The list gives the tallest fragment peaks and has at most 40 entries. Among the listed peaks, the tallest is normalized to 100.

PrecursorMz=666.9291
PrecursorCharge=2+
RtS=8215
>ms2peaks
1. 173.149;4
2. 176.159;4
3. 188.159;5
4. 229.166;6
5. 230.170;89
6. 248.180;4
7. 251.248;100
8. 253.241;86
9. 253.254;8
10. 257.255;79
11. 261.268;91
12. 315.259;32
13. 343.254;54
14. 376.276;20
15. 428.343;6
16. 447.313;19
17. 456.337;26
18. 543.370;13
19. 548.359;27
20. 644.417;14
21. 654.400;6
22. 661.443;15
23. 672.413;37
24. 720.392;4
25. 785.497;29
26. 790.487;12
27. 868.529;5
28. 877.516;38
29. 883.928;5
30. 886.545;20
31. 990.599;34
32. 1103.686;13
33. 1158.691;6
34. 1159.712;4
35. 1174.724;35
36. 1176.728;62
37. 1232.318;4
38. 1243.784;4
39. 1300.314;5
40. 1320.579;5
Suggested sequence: [TMT6plex]-LISELTAK[TMT6plex]
Probability: 0.98
Mods: a TMT 6/10/11-plex tag on the N-terminus and a TMT 6/10/11-plex tag on K8
Formula: C55[13C]8H111N11[15N]2O17
Theoretical neutral mass: 1331.8430 Da
Matched intensity: 48%
Neutral mass: 1331.844 Da
Order not shown by the fragments: none
Assignments:
ion	m/z
tag ion	230.17
a1	315.26
b1	343.25
y1	376.28
a2	428.34
y2	447.31
b2	456.34
b3	543.37
y3	548.36
y4-17	644.42
b4-18	654.40
y4	661.44
b4	672.41
b5	785.50
y5	790.49
b6-18	868.53
y6	877.52
b6	886.55
y7	990.60

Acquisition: Material from Mytilus galloprovincialis was analysed. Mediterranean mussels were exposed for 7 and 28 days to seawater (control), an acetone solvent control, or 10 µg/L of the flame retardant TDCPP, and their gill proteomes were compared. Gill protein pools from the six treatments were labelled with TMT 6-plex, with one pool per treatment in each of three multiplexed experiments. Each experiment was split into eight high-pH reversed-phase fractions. Conditions of this sample: run type: fraction series; material: gills; mixed conditions: control, solvent control (acetone) and TDCPP 10 µg/L at 7 and 28 days; extract: high pH reversed-phase peptide fraction; fraction: fraction 6. Digestion: trypsin. These spectra were measured on LTQ Orbitrap Elite.